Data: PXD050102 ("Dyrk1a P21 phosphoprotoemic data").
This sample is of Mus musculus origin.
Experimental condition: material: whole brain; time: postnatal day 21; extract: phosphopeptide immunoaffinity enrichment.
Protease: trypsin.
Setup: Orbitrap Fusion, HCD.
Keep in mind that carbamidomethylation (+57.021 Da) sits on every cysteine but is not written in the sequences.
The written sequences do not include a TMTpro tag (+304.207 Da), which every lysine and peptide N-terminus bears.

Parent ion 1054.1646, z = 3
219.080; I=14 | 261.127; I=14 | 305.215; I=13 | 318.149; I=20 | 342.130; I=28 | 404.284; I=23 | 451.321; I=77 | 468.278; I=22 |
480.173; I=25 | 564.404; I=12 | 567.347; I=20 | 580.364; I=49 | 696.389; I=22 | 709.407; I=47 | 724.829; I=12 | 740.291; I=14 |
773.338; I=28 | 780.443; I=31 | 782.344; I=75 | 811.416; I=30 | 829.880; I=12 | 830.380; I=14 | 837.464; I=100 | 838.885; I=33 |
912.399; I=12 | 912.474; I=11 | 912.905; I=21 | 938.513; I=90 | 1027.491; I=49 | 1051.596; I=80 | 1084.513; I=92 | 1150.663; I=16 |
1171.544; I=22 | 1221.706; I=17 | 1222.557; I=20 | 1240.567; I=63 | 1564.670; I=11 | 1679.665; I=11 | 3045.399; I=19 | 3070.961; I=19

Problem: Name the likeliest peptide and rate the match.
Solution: YVEDTDGSS[+79.9663]PEDLM[+15.9949]AVLTGAEEK
Posterior probability: 98%
Competing matches: none

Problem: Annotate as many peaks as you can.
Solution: 219.080 -> internal M[+15.9949]A; 261.127 -> internal LM[+15.9949]; 305.215 -> cleaved tag; 318.149 -> internal M[+15.9949]AV; 342.130 -> internal PED; 451.321 -> y1; 468.278 -> b1; 567.347 -> b2; 580.364 -> y2; 696.389 -> b3; 709.407 -> y3; 780.443 -> y4; 811.416 -> b4; 837.464 -> y5; 938.513 -> y6; 1027.491 -> b6; 1051.596 -> y7; 1084.513 -> b7; 1150.663 -> y8; 1171.544 -> b8; 1221.706 -> y9; 1240.567 -> b9-H3PO4; 1679.665 -> b12

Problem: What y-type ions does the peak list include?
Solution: y1, y2, y3, y4, y5, y6, y7, y8 and y9.

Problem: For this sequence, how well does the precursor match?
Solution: By calculation the m/z is 1054.1641, which means an error of +0.5 ppm.

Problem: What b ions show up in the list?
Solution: b1, b2, b3, b4, b6, b7, b8 and b12.

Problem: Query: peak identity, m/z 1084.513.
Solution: Ion b7 is the peak at m/z 1084.513: the first 7 residues (YVEDTDG), charge 1+.